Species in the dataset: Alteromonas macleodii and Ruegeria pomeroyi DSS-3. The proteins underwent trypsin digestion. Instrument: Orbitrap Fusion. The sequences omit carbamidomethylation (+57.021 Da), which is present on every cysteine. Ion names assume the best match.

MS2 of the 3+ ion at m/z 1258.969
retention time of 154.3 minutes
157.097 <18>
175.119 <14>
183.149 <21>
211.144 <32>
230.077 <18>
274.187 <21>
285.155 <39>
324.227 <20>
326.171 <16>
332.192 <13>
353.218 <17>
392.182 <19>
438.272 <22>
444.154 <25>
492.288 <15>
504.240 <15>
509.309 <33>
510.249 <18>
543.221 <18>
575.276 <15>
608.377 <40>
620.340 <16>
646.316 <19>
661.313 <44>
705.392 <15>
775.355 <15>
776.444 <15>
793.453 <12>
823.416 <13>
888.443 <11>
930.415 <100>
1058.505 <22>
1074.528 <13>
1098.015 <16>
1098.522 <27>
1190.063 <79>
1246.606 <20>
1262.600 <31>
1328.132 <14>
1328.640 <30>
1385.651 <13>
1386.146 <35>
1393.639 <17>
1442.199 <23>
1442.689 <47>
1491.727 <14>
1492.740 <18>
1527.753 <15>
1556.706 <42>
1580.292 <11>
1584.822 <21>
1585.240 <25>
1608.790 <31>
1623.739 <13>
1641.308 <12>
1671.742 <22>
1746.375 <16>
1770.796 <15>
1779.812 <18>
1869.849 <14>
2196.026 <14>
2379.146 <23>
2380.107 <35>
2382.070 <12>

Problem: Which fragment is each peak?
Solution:
175.119 → y1
274.187 → y2
661.313 → y5
930.415 → y8
1058.505 → y9
1262.600 → y11
1393.639 → y12
1556.706 → y13
1671.742 → y14
1770.796 → y15
1869.849 → y16
1098.015 → y19^2
1190.063 → y21^2
1246.606 → y22^2
1328.132 → y23^2
1385.651 → y24^2
1442.199 → y25^2
1491.727 → y26^2
157.097 → b2
285.155 → b3
608.377 → b6
793.453 → b8
705.392 → b7-NH3
183.149 → internal PL-CO
211.144 → internal PL
324.227 → internal PLL
326.171 → internal PLD
392.182 → internal IDY
438.272 → internal VQPL
509.309 → internal PLLNA
1098.522 → y19^2 iso1
1328.640 → y23^2 iso1
1386.146 → y24^2 iso1
1442.689 → y25^2 iso1

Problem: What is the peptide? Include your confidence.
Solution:
1) GVQPLLNAVIDYLPSPLDVVDYMGFKPGDEEEVR (almost certain)

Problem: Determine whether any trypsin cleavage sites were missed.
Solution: No site was missed.

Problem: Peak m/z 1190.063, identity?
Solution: The signal at m/z 1190.063 corresponds to y21^2, namely the last 21 residues (PSPLDVVDYMGFKPGDEEEVR), charge 2+.